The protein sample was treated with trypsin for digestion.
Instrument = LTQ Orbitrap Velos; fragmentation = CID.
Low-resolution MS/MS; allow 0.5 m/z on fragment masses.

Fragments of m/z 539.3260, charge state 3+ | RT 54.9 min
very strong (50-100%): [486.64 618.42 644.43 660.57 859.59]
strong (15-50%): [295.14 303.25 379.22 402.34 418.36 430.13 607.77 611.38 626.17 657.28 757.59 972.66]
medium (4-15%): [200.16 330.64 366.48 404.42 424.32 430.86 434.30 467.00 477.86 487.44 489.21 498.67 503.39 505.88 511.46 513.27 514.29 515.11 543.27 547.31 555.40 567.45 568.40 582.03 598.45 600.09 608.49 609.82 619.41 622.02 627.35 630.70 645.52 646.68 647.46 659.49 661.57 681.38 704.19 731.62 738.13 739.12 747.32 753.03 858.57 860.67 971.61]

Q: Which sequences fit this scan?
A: {"[iTRAQ8plex]-LLEAQILEVQR": "99%"}

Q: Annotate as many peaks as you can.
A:
y2+: 303.25
y6++: 379.22
y3+: 402.34
b1+: 418.36
y7-H2O++: 434.30
b6-H2O++: 477.86
b6++: 486.64
a2+: 503.39
y9++ or b7++: 543.27
y10++: 600.09
y5+: 644.43
y5+ isotope: 645.52
b3+: 660.57
b3+ isotope: 661.57
b4+: 731.62
y6+: 757.59
b5+: 859.59
b5+ isotope: 860.67
b6+: 972.66

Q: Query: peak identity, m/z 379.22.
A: You are looking at y6++ at m/z 379.22, which corresponds to the last 6 residues (ILEVQR), charge 2+.

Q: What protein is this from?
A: GRIP and coiled-coil domain-containing protein 2 (Gcc2, D3ZZL9, Rattus norvegicus), residues 1075 to 1085.

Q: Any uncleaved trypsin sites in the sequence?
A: No missed cleavages.

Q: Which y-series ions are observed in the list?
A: y2, y3, y5, y6 and y10.